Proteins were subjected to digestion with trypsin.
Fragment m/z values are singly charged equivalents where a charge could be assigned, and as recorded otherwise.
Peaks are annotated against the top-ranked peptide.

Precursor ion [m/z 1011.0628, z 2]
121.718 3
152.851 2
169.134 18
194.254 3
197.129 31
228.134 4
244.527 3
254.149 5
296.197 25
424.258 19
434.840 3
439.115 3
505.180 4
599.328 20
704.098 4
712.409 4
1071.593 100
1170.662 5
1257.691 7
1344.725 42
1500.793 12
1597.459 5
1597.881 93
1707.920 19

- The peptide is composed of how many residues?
  Its length is 20 residues.

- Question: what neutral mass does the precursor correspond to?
  It comes to 2020.111 Da, via (m/z − 1.00728) × 2.

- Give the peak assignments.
  y6 599.328 | y7 712.409 | y10 1071.593 | y11 1170.662 | y12 1257.691 | y13 1344.725 | y15 1500.793 | y16 1597.881 | b2 197.129 | b3 296.197 | b4 424.258 | y17-18 1707.920 | a2 169.134 | internal VQ 228.134 | internal PGV 254.149

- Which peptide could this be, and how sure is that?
  PVVQPGVSSVPVYLPGAAQR
Estimated probability: 0.99

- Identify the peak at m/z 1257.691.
  The ion observed at m/z 1257.691 is y12. It represents the last 12 residues (SVPVYLPGAAQR), charge 1+.